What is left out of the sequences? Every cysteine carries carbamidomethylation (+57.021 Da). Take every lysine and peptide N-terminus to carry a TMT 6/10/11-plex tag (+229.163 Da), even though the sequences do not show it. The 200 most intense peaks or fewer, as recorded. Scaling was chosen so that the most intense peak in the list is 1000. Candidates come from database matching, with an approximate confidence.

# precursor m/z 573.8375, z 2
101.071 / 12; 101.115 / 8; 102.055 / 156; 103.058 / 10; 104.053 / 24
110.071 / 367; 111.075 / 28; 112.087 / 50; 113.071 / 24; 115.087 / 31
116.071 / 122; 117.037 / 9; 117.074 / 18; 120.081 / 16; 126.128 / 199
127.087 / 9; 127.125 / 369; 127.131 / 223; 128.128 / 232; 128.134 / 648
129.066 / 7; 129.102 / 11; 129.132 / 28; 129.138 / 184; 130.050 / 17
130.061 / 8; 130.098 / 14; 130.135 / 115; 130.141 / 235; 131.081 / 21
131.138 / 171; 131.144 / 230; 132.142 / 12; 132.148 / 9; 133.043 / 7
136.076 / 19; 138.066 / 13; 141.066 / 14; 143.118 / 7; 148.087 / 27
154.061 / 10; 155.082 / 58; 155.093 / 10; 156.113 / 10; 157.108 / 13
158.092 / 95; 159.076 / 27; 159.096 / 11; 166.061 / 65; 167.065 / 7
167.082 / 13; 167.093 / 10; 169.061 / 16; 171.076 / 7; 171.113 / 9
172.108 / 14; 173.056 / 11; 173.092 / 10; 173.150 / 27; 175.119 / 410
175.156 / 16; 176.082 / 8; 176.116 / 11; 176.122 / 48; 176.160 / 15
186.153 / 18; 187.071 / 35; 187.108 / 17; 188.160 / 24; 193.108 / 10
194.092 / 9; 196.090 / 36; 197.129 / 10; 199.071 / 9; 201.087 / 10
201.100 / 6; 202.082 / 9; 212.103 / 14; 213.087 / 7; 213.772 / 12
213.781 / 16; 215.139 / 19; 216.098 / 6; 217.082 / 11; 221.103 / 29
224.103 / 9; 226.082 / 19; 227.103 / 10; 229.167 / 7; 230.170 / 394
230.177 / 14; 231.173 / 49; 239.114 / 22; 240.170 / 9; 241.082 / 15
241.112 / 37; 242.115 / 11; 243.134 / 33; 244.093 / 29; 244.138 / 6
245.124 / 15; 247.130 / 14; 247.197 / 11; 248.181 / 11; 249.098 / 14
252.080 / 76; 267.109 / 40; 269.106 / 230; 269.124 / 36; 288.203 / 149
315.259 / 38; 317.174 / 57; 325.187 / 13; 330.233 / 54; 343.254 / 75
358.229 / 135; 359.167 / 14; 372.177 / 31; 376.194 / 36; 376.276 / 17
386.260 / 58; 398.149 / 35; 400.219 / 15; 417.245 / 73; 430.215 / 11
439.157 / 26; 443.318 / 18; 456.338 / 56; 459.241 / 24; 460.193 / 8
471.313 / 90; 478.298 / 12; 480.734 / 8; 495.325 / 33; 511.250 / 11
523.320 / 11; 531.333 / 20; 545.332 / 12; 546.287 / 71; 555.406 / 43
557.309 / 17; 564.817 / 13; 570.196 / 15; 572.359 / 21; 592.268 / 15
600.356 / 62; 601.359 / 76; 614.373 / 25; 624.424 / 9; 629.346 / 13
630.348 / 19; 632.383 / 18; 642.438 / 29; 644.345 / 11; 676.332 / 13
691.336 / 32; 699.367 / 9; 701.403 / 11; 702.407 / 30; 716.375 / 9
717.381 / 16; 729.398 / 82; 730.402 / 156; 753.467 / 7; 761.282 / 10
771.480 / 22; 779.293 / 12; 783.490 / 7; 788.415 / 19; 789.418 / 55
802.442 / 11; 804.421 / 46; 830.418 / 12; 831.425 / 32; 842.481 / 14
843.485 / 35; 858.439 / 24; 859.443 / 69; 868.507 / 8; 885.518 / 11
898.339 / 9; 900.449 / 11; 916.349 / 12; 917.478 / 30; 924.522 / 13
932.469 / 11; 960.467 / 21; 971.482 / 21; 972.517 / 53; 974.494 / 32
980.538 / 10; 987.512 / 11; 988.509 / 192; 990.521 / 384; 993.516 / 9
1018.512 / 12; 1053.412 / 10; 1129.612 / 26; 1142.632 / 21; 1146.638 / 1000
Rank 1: LIVSENSR
Assignment confidence: 0.90
PTMs: only the fixed ones
Precursor error: -0.2 ppm
Protein match: Acyl-coenzyme A synthetase ACSM3, mitochondrial (ACSM3, Q53FZ2)
Location: 195-202
Organism: Homo sapiens
Precursor neutral mass: 1145.660 Da
Peak identities:
immonium E 102.06
immonium E isotope 103.06
immonium R-NH3 112.09
reporter 126.13
reporter 127.13
reporter 127.13
reporter 128.13
reporter 128.13
reporter 129.13
reporter 129.14
reporter 130.14
reporter 130.14
reporter 131.14
reporter 131.14
reporter isotope 132.14
reporter isotope 132.15
y1-H2O 157.11
y1-NH3 158.09
y1-NH3 isotope 159.10
y1 175.12
cleaved tag 230.17
cleaved tag isotope 231.17
y2-H2O 244.14
y2-NH3 245.12
a1 315.26
b1 343.25
y3-NH3 359.17
y3 376.19
b2 456.34
b3 555.41
y5 592.27
b4-H2O 624.42
b4 642.44
y6 691.34
b5-H2O 753.47
b5 771.48
y7 804.42
b6 885.52

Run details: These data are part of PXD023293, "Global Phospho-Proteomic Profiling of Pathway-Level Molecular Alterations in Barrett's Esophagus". Organism: Homo sapiens. Recorded for this sample: material: esophageal biopsy; multiplexed: Barrett's esophagus, paired adjacent normal and non-Barrett's control biopsies. Protease: trypsin. MS instrument: Q Exactive HF-X. Note that fragments of known charge are reported as if singly charged.